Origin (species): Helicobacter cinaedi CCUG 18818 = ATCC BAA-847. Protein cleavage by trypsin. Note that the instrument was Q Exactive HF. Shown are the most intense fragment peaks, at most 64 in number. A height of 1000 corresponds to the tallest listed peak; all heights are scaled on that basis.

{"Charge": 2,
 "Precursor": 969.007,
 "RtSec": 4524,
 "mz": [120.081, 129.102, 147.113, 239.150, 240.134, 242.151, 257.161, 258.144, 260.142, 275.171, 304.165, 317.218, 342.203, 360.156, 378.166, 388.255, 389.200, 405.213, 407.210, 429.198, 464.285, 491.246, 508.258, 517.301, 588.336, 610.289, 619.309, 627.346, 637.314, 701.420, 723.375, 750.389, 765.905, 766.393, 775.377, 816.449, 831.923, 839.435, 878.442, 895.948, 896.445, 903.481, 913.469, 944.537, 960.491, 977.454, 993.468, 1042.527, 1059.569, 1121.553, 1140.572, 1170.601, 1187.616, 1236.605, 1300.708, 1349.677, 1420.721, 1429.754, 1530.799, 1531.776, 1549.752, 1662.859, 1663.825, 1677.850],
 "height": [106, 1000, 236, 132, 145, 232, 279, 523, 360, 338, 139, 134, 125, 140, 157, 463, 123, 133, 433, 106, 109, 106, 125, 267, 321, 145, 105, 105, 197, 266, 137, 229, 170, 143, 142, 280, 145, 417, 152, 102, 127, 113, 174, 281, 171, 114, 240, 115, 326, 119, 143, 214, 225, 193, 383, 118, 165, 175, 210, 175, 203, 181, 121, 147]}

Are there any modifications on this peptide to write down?
No modification to report.

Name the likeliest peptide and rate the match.
MKFTELQDKDIAELQK - 0.99

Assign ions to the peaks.
y_1 = 147.113; y_2 = 275.171; y_3 = 388.255; y_4 = 517.301; y_5 = 588.336; y_6 = 701.420; y_7 = 816.449; y_8 = 944.537; y_9 = 1059.569; y_10 = 1187.616; y_11 = 1300.708; y_12 = 1429.754; y_13 = 1530.799; y_13^2+ = 765.905; y_14 = 1677.850; y_14^2+ = 839.435; y_15^2+ = 903.481; b_2 = 260.142; b_3 = 407.210; b_4 = 508.258; b_6 = 750.389; b_7 = 878.442; b_8 = 993.468; b_9 = 1121.553; b_10 = 1236.605; b_11 = 1349.677; b_12 = 1420.721; b_13 = 1549.752; b_13^2+ = 775.377; b_14 = 1662.859; b_14^2+ = 831.923; b_15^2+ = 895.948; y_1-H2O = 129.102; y_2-H2O = 257.161; y_2-NH3 = 258.144; y_9-NH3 = 1042.527; y_10-NH3 = 1170.601; b_3-H2O = 389.200; b_10-NH3^2+ = 610.289; precursor-NH3^2+ = 960.491; int. LQ = 242.151; int. FTE-H2O = 360.156; int. FTE = 378.166; int. DIAE = 429.198; int. FTEL = 491.246; imm. F = 120.081; b_15^2+ isotope = 896.445

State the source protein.
Large ribosomal subunit protein uL29 (rpmC, A0AAI8QFQ2), residues 3 to 18.

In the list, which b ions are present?
b2, b3, b4, b6, b7, b8, b9, b10, b11, b12, b13, b14 and b15.

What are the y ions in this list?
y1, y2, y3, y4, y5, y6, y7, y8, y9, y10, y11, y12, y13, y14 and y15.